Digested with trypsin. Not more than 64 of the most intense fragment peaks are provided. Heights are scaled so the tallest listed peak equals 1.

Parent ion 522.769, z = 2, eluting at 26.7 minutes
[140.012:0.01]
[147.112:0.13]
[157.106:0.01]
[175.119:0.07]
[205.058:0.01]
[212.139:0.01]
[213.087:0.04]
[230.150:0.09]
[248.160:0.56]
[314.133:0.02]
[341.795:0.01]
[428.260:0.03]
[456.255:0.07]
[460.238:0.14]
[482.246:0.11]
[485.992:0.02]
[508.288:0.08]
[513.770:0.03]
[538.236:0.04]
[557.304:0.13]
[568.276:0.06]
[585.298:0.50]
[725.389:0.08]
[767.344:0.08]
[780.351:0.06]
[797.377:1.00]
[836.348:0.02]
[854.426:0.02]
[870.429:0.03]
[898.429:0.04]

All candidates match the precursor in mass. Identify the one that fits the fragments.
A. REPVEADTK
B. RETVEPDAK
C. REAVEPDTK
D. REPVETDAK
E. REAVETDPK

The answer is REAVEPDTK, option C.

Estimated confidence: 99%
What each peak is: y1 = 147.112; y2 = 248.160; y4 = 460.238; b4 = 456.255; b5 = 585.298; b7 = 797.377; b8 = 898.429; y2-H2O = 230.150; b5-NH3 = 568.276; b7-NH3 = 780.351; a4 = 428.260; a5 = 557.304; a8 = 870.429; internal PD = 213.087; internal PDT = 314.133